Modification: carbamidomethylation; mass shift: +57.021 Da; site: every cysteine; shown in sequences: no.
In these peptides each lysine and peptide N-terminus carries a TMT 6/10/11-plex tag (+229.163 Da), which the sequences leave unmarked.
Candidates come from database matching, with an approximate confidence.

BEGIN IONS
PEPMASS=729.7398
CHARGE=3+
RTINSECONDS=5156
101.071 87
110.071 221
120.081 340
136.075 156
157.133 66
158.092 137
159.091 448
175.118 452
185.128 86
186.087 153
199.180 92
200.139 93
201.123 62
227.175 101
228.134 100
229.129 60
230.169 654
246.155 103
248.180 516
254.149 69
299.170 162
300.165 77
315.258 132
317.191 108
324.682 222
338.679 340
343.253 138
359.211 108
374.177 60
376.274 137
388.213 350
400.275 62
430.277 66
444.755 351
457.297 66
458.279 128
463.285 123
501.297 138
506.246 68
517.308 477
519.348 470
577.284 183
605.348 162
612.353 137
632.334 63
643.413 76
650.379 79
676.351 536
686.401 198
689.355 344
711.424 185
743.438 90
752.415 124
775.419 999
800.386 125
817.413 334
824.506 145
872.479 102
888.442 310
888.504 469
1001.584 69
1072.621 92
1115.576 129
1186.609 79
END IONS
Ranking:
1. EM(+15.99)AVVLLANLAQGDSLAAR | 0.90
Mods: oxidation on M2
Monoisotopic mass: 2186.1932 Da
Error: +2.0 ppm
Cleavages seen: 17 of 18
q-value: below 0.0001
Protein match: AT-rich interactive domain-containing protein 1A (Arid1a, A2BH40)
Taxon: Mus musculus
Order taken from the database: N9-L10
Assigned peaks: {"Imm-Q": 101.07, "LA-CO internal": 157.13, "y1-NH3+": 158.09, "y1+": 175.12, "LA internal": 185.13, "AN internal": 186.09, "LL-CO internal": 199.18, "NL-CO internal": 200.14, "SL internal": 201.12, "LL internal": 227.18, "NL internal": 228.13, "y2-NH3+": 229.13, "intact tag": 230.17, "y2+": 246.16, "LAN internal": 299.17, "y3-NH3+": 300.17, "y3+": 317.19, "b1+": 359.21, "y4+": 430.28, "b2+": 506.25, "y5+": 517.31, "b3+": 577.28, "b4-CH4SO+": 612.35, "y6+": 632.33, "b4+": 676.35, "y7+": 689.36, "b5-CH4SO+": 711.42, "b5+": 775.42, "y8-NH3+": 800.39, "y8+": 817.41, "b6-CH4SO+": 824.51, "y9+": 888.44, "b6+": 888.50, "b7+": 1001.58, "b8+": 1072.62, "y11+": 1115.58, "y12+": 1186.61}

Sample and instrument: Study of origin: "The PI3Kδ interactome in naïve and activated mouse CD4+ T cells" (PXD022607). Taxon: Mus musculus. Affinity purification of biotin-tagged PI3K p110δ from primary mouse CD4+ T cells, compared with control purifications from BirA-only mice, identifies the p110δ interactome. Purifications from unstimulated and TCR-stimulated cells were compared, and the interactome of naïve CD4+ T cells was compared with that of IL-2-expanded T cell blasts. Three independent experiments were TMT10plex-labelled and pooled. Experimental condition: material: CD4+ T cell blasts; extract: streptavidin affinity purification; mixed: p110δ-AviTag vs control pull-down, unstimulated vs TCR-stimulated. The sample was digested using trypsin. Mass spectrometer: Q Exactive Plus. Fragmentation method: HCD.